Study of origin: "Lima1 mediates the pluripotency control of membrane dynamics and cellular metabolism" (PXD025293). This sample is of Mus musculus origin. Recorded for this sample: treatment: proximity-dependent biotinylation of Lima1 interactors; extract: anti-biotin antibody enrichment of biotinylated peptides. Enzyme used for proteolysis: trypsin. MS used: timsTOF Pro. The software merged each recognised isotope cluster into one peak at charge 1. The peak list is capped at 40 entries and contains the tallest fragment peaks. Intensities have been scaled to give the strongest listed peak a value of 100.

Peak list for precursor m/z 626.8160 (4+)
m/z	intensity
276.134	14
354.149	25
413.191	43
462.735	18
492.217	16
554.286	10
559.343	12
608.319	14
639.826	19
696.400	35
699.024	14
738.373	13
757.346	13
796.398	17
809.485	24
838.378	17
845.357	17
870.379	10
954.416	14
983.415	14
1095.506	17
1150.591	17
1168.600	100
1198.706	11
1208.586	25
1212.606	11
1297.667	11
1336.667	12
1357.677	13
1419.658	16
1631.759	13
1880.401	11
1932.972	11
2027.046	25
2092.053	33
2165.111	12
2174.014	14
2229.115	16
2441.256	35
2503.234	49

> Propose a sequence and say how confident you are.
FQHPSTM(ox)HILQPM(ox)DIHVELAK [0.99]

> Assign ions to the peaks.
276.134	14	b2
354.149	25	unassigned
413.191	43	b3
462.735	18	unassigned
492.217	16	unassigned
554.286	10	unassigned
559.343	12	y5
608.319	14	unassigned
639.826	19	y11-H2O++
696.400	35	y6
699.024	14	unassigned
738.373	13	unassigned
757.346	13	unassigned
796.398	17	unassigned
809.485	24	y7
838.378	17	unassigned
845.357	17	b7
870.379	10	unassigned
954.416	14	unassigned
983.415	14	unassigned
1095.506	17	b9
1150.591	17	y10-H2O
1168.600	100	y10
1198.706	11	unassigned
1208.586	25	b10
1212.606	11	unassigned
1297.667	11	unassigned
1336.667	12	unassigned
1357.677	13	unassigned
1419.658	16	unassigned
1631.759	13	b14-CH4SO
1880.401	11	unassigned
1932.972	11	unassigned
2027.046	25	unassigned
2092.053	33	y18
2165.111	12	y19-CH4SO
2174.014	14	b18
2229.115	16	y19
2441.256	35	unassigned
2503.234	49	unassigned

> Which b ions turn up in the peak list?
b2, b3, b7, b9, b10 and b18.

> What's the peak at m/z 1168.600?
The peak at m/z 1168.600 is assigned to y10, which represents the last 10 residues (PMDIHVELAK), charge 1+.